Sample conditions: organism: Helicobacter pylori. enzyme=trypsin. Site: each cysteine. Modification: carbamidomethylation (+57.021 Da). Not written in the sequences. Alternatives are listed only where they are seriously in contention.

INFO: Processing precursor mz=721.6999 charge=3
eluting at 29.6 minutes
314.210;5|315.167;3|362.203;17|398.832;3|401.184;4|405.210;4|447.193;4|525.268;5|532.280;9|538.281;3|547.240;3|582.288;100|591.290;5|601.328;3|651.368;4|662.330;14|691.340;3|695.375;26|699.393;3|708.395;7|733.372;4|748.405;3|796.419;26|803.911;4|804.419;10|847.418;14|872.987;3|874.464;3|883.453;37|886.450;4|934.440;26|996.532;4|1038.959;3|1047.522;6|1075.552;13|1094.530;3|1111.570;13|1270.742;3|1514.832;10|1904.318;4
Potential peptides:
- SLNLEGIFNQLSNAAWSGNK	0.99
Chemical formula: C95H147N27O31 | Theoretical neutral mass: 2162.0756 Da | Intensity explained: 20% | Backbone bonds with an ion: 10 of 19 | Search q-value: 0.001 | Source protein: 2,3,4,5-tetrahydropyridine-2,6-dicarboxylate N-succinyltransferase (dapD, O25343) | Protein positions: 166-185 | Taxon: Helicobacter pylori | Residues whose order the peaks leave open: S1-N3, L4-E5, G6-F8, N9-Q10, S17-K20
Fragment ions: 315.167: b3 | 405.210: y4 | 591.290: y5 | 662.330: y6 | 733.372: y7 | 803.911: y15++ | 847.418: y8 | 874.464: b8 | 934.440: y9 | 1047.522: y10